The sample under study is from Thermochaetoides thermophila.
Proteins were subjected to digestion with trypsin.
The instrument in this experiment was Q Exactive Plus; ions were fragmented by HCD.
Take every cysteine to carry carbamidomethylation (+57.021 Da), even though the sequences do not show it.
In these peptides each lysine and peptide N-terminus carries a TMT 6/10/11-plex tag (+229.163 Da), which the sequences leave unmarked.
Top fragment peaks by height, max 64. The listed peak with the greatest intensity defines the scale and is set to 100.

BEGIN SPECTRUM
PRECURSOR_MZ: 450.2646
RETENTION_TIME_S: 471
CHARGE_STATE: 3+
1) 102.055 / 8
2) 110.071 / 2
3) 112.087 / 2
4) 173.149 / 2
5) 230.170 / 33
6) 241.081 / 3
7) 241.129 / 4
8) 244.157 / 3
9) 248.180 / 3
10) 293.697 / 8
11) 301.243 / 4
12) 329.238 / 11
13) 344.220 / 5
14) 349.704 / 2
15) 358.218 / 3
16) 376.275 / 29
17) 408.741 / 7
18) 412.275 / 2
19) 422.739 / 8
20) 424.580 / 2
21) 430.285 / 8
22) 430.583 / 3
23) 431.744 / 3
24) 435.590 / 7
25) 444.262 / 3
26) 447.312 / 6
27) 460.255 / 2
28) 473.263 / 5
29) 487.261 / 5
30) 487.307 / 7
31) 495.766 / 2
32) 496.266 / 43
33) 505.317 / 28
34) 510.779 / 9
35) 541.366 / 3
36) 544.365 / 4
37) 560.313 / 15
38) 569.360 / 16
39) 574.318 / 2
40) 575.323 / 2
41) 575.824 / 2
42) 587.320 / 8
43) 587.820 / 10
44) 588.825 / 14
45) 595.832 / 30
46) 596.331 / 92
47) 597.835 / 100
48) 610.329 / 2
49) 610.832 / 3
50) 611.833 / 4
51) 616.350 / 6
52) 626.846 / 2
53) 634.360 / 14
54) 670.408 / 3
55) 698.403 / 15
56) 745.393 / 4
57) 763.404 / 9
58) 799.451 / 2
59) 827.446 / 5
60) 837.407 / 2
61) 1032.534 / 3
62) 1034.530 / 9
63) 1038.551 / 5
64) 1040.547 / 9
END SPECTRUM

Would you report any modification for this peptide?
No reportable modification.

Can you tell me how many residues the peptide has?
Its length is 7 residues.

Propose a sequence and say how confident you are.
VTREEEK
Match confidence: 0.99

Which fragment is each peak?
{"102.055": "imm. E", "112.087": "imm. R-NH3", "230.170": "intact tag", "244.157": "y2-H2O++", "293.697": "b3++", "301.243": "a1", "329.238": "b1", "349.704": "b4-NH3++", "358.218": "b4++", "376.275": "y1", "412.275": "b2-H2O", "422.739": "b5++", "430.285": "b2", "444.262": "prec-H2O+++", "460.255": "y5++", "487.261": "b6++", "487.307": "y2-H2O", "505.317": "y2", "510.779": "y6++", "569.360": "b3-NH3", "616.350": "y3-H2O", "634.360": "y3", "698.403": "b4-NH3", "745.393": "y4-H2O", "763.404": "y4", "827.446": "b5-NH3"}

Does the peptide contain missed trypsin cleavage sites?
Yes, 1: after R3.